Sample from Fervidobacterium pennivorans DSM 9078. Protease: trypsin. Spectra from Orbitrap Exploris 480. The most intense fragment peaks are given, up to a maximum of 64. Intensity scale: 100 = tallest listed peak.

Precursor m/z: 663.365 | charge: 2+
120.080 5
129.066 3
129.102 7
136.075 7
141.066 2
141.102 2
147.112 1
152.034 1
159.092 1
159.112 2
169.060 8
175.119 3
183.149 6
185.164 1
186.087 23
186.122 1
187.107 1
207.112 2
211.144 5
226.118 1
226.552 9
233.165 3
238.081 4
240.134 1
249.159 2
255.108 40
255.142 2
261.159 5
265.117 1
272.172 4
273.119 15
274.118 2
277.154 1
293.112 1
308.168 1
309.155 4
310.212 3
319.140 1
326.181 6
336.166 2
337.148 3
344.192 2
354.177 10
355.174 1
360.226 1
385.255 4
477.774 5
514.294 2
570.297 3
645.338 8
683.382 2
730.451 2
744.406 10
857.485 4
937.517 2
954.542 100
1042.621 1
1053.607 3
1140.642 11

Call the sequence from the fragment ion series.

Precursor record: m/z 663.365 | charge 2+ | neutral mass 1324.715 Da.

y ions, from the C-terminus, starting at water plus a proton (19.018):
y1 175.119: +156.101 = R
y2 272.172: +97.053 = P
y3 385.255: +113.083 = L/I
y4 514.294: +129.039 = E
y5 645.338: +131.044 = M
y6 744.406: +99.068 = V
y7 857.485: +113.079 = L/I
y8 954.542: +97.057 = P
y9 1053.607: +99.065 = V
y10 1140.642: +87.035 = S
Difference between MH+ and the last y ion: 185.08 = a gap that fits A + N, or G + Q (order open)

b series from the N-terminal end, starting value H+ (1.007):
b2 186.087: +185.080 = a gap that fits A + N, or G + Q (order open)
b3 273.119: +87.032 = S

Result: [185.080 Da]SVPLVMELPR, incomplete where a mass is shown. Leu and Ile weigh the same, so both are written L.

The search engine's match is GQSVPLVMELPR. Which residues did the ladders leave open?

GQ accounts for the 185.080 gap (calc. 185.080).
Peptide mass: 1324.717 Da (calculated).

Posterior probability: 99%
Ions assigned:
  175.119 y1
  272.172 y2
  385.255 y3
  514.294 y4
  645.338 y5
  744.406 y6
  857.485 y7
  954.542 y8
  477.774 y8++
  1053.607 y9
  1140.642 y10
  186.087 b2
  273.119 b3
  255.142 y2-NH3
  937.517 y8-NH3
  169.060 b2-NH3
  255.108 b3-H2O
  354.177 b4-H2O
  159.112 int. SV-CO
  183.149 int. PL-CO
  187.107 int. SV
  211.144 int. PL
  310.212 int. VPL
  570.297 int. PLVME
  683.382 int. PLVMEL